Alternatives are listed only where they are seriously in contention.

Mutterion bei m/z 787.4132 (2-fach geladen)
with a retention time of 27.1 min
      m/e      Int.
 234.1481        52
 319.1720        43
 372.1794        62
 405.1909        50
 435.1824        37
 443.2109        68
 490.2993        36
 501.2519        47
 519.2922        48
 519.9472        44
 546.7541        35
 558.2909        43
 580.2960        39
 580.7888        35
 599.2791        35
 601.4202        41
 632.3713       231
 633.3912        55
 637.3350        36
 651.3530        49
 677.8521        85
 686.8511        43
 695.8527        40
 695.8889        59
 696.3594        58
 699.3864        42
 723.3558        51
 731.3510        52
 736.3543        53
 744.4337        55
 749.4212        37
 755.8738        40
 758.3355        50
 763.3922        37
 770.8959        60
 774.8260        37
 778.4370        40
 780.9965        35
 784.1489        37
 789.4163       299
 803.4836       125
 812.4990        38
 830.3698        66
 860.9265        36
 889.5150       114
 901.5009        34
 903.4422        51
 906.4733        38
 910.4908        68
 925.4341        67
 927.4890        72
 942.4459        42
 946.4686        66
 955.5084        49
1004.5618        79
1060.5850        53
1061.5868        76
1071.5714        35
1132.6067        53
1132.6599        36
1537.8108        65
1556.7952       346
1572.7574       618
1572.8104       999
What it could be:
1. ALEEAGNSGILSLSGR [very likely]
Precursor error: +0.7 ppm
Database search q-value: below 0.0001
Organism: Mus musculus
Stretches of unproven order: A1-E4, G6-N7, S8-I10, S12-L13, S14-R16
Fragment matches:
* 319.1720 = y3+
* 519.2922 = y5+
* 632.3713 = y6+
* 889.5150 = y9+
* 1060.5850 = y11+
* 443.2109 = b4+
* 942.4459 = b10+
* 686.8511 = y14-NH3++
* 925.4341 = b10-NH3+

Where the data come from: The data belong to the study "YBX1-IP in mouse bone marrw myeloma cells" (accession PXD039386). In terms of species, the sample is from Mus musculus. Experimental condition: material: bone marrow myeloma cells; treatment: immunoprecipitation with anti-YBX1 antibody; extract: YBX1 immunoprecipitate, in-gel trypsin digest. Cleavage enzyme: trypsin. Fragmentation by CID; spectra measured on Q Exactive HF.